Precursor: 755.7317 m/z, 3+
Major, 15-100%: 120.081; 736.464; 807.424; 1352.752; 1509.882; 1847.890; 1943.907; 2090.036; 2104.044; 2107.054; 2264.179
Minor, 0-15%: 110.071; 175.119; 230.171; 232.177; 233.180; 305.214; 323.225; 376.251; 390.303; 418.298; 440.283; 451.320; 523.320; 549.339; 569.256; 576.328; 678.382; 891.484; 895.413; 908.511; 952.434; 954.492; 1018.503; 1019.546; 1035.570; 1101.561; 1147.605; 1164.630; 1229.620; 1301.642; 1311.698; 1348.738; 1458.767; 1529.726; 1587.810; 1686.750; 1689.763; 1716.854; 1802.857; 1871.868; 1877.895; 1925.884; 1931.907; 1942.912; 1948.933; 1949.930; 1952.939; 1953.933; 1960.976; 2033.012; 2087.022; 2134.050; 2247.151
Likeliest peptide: [TMTpro]-IMEEFFQQGDK[TMTpro]ER
Probability correct: 99%
PTMs: a TMTpro tag on the N-terminus and a TMTpro tag on K11 | Elemental formula: C88[13C]14H159N21[15N]4O30S | Precursor mass error: -1.0 ppm | Bonds covered: 10 of 12 | Source protein: 3',5'-cyclic-AMP phosphodiesterase 4B (Pde4b, P14646)
Ion assignments:
* 175.119 = y_1+
* 736.464 = y_3+
* 908.511 = y_5+
* 1164.630 = y_7+
* 1311.698 = y_8+
* 1458.767 = y_9+
* 1587.810 = y_10+
* 1716.854 = y_11+
* 1847.890 = y_12+
* 418.298 = b_1+
* 549.339 = b_2+
* 678.382 = b_3+
* 807.424 = b_4+
* 954.492 = b_5+
* 1101.561 = b_6+
* 1229.620 = b_7+
* 1529.726 = b_10+
* 891.484 = y_5-NH3+
* 1019.546 = y_6-NH3+
* 1147.605 = y_7-NH3+
* 390.303 = a_1+
* 120.081 = F immonium
* 305.214 = whole tag

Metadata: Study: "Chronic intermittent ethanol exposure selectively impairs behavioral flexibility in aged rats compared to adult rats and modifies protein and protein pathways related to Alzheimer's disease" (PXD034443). The analysed material came from Rattus norvegicus. The sample: material: hippocampus; time: aged (70 weeks old at start); tmt mix: ethanol gavage and water gavage rats; fraction: 17. Protease: trypsin. For these measurements the instrument was Q Exactive HF.